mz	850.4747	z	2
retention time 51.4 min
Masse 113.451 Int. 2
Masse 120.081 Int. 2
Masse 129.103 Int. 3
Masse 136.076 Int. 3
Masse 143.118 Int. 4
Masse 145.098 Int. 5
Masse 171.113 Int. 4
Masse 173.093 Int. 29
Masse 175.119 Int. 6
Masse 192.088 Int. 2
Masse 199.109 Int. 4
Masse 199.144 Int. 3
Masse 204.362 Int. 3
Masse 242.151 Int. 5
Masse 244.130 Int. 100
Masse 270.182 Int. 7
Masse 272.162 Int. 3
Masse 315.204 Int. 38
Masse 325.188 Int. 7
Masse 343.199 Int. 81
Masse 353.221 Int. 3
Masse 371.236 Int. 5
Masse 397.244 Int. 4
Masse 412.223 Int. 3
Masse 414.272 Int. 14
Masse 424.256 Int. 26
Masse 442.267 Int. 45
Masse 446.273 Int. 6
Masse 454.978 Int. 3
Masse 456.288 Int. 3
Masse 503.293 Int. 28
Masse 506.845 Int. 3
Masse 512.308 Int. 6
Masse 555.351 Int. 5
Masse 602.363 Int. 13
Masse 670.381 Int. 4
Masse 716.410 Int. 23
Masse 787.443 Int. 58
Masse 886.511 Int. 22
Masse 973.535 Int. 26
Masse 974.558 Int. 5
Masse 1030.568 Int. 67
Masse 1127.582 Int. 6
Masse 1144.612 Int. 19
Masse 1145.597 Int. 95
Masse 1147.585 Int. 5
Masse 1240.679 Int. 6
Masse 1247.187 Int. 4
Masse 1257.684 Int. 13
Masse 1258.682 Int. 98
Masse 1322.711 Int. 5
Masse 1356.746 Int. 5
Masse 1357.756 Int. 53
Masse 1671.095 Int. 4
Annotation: [(175.119, "y1 +R"), (446.273, "y4 +GTL"), (503.293, "y5 +G"), (602.363, "y6 +V"), (716.410, "y7 +N"), (787.443, "y8 +A"), (886.511, "y9 +V"), (973.535, "y10 +S"), (1030.568, "y11 +G"), (1145.597, "y12 +N[+0.9840]"), (1258.682, "y13 +I"), (1357.756, "y14 +V"), (173.093, "b2 +TA"), (244.130, "b3 +A"), (343.199, "b4 +V"), (442.267, "b5 +V"), (555.351, "b6 +I"), (670.381, "b7 +N[+0.9840]"), (371.236, "y3-18"), (1127.582, "y12-18"), (1240.679, "y13-18"), (325.188, "b4-18"), (424.256, "b5-18"), (145.098, "a2"), (315.204, "a4"), (414.272, "a5"), (143.118, "int. AV-28"), (171.113, "int. AV"), (199.144, "int. VV"), (242.151, "int. AAV"), (270.182, "int. AVV"), (272.162, "int. GTL")]
Putative peptide: TAAVVIN[+0.9840]GSVANVGGTLR (0.99)
PTMs: deamidation on N7 | Error: +4.9 ppm | Bond coverage: 14 of 17 | Neutral mass: 1698.935 Da

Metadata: Biological source: Homo sapiens. Acquired with HCD fragmentation.